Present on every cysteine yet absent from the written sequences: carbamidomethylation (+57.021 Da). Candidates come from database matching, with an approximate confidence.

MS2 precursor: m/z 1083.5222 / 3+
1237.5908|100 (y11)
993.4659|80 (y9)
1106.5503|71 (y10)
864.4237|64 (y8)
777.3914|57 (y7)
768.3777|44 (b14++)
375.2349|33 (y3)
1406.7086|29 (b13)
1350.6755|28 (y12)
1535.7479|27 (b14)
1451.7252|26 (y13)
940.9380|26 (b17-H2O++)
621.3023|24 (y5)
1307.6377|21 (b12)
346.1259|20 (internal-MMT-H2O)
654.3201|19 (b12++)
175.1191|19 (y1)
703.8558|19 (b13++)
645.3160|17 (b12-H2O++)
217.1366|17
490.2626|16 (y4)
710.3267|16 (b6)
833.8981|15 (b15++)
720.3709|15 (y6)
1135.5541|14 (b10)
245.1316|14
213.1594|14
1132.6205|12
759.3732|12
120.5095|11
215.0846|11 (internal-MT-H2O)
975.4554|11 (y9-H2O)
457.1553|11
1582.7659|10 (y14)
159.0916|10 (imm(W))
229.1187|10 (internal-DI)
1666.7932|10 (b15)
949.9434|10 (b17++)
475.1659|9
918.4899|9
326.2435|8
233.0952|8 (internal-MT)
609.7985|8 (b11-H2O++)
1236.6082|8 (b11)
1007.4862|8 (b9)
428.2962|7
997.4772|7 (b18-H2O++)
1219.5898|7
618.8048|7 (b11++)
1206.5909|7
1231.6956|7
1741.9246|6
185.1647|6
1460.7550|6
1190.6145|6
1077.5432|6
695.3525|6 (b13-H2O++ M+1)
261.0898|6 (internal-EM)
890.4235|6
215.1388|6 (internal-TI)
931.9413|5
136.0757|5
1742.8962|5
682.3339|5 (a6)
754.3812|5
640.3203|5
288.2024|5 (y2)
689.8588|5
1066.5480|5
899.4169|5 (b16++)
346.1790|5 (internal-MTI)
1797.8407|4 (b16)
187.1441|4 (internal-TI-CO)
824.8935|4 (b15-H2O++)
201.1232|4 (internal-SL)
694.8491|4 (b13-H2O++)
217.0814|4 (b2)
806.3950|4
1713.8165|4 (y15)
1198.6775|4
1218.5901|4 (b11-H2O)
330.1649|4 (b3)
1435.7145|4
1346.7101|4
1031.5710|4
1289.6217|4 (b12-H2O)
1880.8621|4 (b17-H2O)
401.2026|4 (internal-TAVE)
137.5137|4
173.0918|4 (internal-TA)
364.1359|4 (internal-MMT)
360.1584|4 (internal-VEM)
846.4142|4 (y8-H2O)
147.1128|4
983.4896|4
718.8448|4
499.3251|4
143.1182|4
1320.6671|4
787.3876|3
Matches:
1) TDIGWHPSLQTAVEMMTIMIESGVMDSLR (99%)
Elemental formula: C139H226N36O45S4
Error: +1.9 ppm
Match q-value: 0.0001
Measured neutral mass: 3247.545 Da
Likely also present: MLIDSFNDVTITNDGATIVK/2 at m/z 1084.05, with y1 147.1128, b2 245.1316, y9 918.4899, y10 1031.5710, y11 1132.6205, y12 1231.6956, y13 1346.7101, y14 1460.7550

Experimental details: Conditions of this sample: organism: Metallosphaera javensis; material: whole cells; treatment: none (host monoculture). Proteolytic enzyme: trypsin. The mass spectrometer used was Orbitrap Exploris 480, with HCD as the fragmentation method.